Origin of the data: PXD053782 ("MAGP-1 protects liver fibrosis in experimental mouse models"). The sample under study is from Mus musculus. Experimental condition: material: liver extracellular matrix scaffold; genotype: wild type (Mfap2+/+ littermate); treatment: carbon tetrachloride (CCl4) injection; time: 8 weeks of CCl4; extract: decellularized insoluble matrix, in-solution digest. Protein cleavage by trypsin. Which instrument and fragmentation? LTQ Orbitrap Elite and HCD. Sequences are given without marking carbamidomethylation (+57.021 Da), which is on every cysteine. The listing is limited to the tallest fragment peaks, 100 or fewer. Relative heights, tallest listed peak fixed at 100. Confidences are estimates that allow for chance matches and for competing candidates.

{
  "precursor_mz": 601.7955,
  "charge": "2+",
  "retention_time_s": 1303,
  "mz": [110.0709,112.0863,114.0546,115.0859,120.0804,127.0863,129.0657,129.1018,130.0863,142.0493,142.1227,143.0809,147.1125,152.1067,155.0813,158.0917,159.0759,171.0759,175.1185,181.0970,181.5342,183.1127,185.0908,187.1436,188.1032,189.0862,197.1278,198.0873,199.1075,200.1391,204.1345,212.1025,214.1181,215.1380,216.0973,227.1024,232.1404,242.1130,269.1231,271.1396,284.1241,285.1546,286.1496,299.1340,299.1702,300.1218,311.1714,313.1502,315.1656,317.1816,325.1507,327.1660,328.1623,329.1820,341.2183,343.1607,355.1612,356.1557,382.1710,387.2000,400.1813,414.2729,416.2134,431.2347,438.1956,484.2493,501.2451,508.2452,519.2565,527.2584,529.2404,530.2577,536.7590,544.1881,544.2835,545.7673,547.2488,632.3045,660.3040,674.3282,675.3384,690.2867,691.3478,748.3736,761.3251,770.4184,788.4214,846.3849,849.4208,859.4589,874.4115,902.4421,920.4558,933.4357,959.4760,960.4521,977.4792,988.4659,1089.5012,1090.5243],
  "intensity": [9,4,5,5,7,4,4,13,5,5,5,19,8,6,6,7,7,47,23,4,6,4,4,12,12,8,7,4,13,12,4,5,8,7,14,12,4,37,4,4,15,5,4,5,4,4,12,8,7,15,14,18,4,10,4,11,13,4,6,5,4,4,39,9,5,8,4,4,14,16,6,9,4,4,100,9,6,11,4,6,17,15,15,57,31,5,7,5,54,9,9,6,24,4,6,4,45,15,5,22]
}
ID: LTNIACNPGDK
Reliability: 99%
Not ruled out: none found
Explained intensity: 16%
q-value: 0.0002
Precursor neutral mass: 1201.576 Da
Residues the ladder does not order: P8-D10
Peak annotations:
129.1018 y1-H2O
130.0863 y1-NH3
147.1125 y1
187.1436 a2
197.1278 b2-H2O
215.1380 b2
311.1714 b3-H2O
329.1820 b3
416.2134 y4
530.2577 y5
690.2867 y6
761.3251 y7
874.4115 y8
1089.5012 y10